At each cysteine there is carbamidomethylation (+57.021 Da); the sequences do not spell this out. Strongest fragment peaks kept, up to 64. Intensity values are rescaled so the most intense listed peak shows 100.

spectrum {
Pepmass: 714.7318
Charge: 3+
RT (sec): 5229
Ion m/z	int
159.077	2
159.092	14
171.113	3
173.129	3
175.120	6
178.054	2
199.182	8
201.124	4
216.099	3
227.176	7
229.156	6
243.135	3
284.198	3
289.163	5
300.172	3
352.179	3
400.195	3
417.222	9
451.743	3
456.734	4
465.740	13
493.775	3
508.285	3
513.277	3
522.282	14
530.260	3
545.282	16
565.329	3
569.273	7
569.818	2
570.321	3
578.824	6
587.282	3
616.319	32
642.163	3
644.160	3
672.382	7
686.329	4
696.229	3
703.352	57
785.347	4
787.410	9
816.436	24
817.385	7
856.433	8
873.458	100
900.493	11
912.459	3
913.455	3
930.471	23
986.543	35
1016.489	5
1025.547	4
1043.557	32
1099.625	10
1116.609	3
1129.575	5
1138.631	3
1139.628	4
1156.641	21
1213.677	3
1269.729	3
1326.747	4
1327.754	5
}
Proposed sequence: TNKDATWLLLIGISAQQNR - high, 99%
PTMs: none | Chemical formula: C94H156N28O29 | Monoisotopic mass: 2141.1593 Da | Share of listed intensity explained: 86% | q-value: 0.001 | Order not shown by the fragments: T1-N2, K3-A5, T6-W7
Peak identities:
* 159.077 = int(SA)
* 159.092 = Imm-W
* 171.113 = int(IG)
* 173.129 = int(IS-CO)
* 175.120 = y1
* 199.182 = int(LL-CO)
* 201.124 = int(IS)
* 216.099 = b2
* 227.176 = int(LL)
* 284.198 = int(LIG)
* 289.163 = y2
* 300.172 = int(WL)
* 352.179 = y6^2
* 400.195 = y3-NH3
* 417.222 = y3
* 456.734 = b8-H2O^2
* 465.740 = b8^2
* 493.775 = y9^2
* 513.277 = b9-H2O^2
* 522.282 = b9^2
* 530.260 = b5
* 545.282 = y4
* 569.818 = b10-H2O^2
* 570.321 = b10-H2O^2 M+1
* 578.824 = b10^2
* 616.319 = y5
* 686.329 = y6-NH3
* 703.352 = y6
* 816.436 = y7
* 817.385 = b7
* 856.433 = y8-NH3
* 873.458 = y8
* 912.459 = b8-H2O
* 913.455 = b8-H2O M+1
* 930.471 = b8
* 986.543 = y9
* 1025.547 = b9-H2O
* 1043.557 = b9
* 1099.625 = y10
* 1138.631 = b10-H2O
* 1139.628 = b10-H2O M+1
* 1156.641 = b10
* 1269.729 = b11
* 1326.747 = b12
* 1327.754 = b12 M+1

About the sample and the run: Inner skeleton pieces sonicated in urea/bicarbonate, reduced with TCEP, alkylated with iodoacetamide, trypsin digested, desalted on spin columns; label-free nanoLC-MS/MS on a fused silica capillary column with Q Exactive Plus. Peptides were generated by digestion with trypsin. Frag. method: HCD.